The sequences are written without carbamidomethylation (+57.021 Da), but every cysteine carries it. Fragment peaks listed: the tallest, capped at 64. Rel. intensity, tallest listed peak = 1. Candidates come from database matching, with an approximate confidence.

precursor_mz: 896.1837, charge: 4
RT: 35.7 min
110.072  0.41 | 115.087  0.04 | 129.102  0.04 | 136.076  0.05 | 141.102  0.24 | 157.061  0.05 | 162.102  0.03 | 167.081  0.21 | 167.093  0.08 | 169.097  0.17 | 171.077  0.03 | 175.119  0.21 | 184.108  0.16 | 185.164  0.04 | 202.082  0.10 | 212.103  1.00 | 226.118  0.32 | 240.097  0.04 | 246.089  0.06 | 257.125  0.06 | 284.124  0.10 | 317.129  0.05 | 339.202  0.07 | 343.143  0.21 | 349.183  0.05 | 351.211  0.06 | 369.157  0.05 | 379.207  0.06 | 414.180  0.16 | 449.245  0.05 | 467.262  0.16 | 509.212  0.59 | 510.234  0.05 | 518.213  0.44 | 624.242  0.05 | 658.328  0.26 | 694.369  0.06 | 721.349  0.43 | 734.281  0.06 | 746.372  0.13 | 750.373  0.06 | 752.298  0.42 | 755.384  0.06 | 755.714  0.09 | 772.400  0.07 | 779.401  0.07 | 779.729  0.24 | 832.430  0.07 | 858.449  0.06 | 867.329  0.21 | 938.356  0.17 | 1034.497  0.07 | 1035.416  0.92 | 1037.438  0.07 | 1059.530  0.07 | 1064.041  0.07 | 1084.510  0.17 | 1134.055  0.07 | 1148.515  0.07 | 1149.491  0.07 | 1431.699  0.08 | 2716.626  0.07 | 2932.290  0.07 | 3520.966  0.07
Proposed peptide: PNMALGHPQLQQVTSPSRPSHAVIPADQDCSSR
Conf.: 0.90
Close rivals: none in contention
Formula: C149H241N49O50S2
Calculated mass: 3580.7263 Da
Mass error: -5.8 ppm
Protein: DNA repair protein RAD52 homolog (RAD52, P43351)
Precursor neutral mass: 3580.706 Da
Residues the ladder does not order: P1-N2, L5-H7, P8-L10, T14-S20, A22-I24
Assignments: y1 = 175.119 | y3 = 349.183 | y4 = 509.212 | y5 = 624.242 | y6 = 752.298 | y7 = 867.329 | y8 = 938.356 | y9 = 1035.416 | y9 2+ = 518.213 | y20 2+ = 1084.510 | y21 2+ = 1134.055 | b2 = 212.103 | b3 = 343.143 | b4 = 414.180 | b7 = 721.349 | b10 = 1059.530 | b12 2+ = 658.328 | b20 2+ = 1064.041 | b21 3+ = 755.384 | y6-H2O = 734.281 | b5-NH3 = 510.234 | a2 = 184.108 | int(PA-CO) = 141.102 | int(PA) = 169.097 | int(PQ) = 226.118 | int(NM) = 246.089 | int(QQ) = 257.125 | int(PAD) = 284.124 | int(NMA) = 317.129 | int(PQL) = 339.202 | int(ALGH) = 379.207 | int(PQLQ) = 467.262 | immonium H = 110.072 | b21 3+ 13C = 755.714

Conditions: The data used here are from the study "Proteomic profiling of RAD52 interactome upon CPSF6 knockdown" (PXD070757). The sample under study is from Homo sapiens. Digestion protease: trypsin. How were the spectra acquired? On Q Exactive, using HCD.